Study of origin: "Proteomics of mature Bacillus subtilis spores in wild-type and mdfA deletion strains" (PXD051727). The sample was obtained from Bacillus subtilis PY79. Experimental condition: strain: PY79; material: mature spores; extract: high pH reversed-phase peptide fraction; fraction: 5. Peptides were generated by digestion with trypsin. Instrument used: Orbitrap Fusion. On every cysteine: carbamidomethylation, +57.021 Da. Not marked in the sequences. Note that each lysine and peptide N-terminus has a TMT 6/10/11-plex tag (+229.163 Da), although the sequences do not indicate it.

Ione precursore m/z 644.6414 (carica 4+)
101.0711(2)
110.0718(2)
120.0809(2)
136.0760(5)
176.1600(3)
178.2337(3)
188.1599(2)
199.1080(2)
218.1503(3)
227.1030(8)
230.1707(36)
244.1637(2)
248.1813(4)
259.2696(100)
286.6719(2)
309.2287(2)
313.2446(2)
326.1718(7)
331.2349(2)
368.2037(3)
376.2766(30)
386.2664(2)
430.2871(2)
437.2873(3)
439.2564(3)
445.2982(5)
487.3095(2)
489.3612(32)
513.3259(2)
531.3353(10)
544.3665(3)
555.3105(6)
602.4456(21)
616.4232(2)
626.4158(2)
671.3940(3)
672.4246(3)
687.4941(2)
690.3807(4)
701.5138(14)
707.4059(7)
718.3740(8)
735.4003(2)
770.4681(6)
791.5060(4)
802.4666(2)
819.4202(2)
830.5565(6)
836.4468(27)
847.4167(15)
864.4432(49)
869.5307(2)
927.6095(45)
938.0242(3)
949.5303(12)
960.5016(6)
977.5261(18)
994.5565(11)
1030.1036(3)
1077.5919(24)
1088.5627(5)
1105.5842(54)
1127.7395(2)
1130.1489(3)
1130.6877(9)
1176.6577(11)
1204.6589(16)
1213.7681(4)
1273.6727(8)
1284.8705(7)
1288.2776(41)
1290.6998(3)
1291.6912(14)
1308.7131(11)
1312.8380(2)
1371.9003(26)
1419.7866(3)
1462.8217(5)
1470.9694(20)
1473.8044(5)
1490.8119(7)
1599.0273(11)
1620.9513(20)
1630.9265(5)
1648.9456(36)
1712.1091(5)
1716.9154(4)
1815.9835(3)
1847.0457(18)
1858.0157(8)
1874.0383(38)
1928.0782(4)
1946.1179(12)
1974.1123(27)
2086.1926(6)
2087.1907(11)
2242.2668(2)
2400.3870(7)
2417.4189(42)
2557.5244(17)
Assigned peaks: 376.28 is y1 +K; 489.36 is y2 +I; 602.45 is y3 +I; 701.51 is y4 +V; 830.56 is y5 +E; 927.61 is y6 +P; 1284.87 is y7 +K; 1371.90 is y8 +S; 1470.97 is y9 +V; 1599.03 is y10 +Q; 1712.11 is y11 +L; 286.67 is b3^2 +REG; 735.40 is b4 +Y; 368.20 is b4^2; 864.44 is b5 +E; 977.53 is b6 +L; 1105.58 is b7 +Q; 1204.66 is b8 +V; 1291.69 is b9 +S; 1648.95 is b10 +K; 938.02 is b12^2 +PE; 1974.11 is b13 +V; 2087.19 is b14 +I; 791.51 is y10-NH3^2; 555.31 is b3-NH3; 718.37 is b4-NH3; 847.42 is b5-NH3; 960.50 is b6-NH3; 1088.56 is b7-NH3; 1273.67 is b9-H2O; 1630.93 is b10-H2O; 1858.02 is b12-NH3; 707.41 is a4; 836.45 is a5; 949.53 is a6; 1077.59 is a7; 1176.66 is a8; 1620.95 is a10; 1946.12 is a13; 1288.28 is precursor^2; 199.11 is int PE-CO; 227.10 is int PE; 326.17 is int PEV; 439.26 is int PEVI; 445.30 is int SK; 544.37 is int VSK; 671.39 is int SKPE; 672.42 is int QVSK; 101.07 is imm. Q; 136.08 is imm. Y; 230.17 is cleaved tag
Likeliest peptide: REGYELQVSKPEVIIK - 99%
Mods: only the fixed ones | Chemical formula: C109[13C]12H202N25[15N]3O32 | Monoisotopic mass: 2574.5354 Da | Intensity explained: 66% | Cleavages seen: 13 of 15 | Source protein: Large ribosomal subunit assembly factor BipA (bipA, O07631) | Precursor neutral mass: 2574.536 Da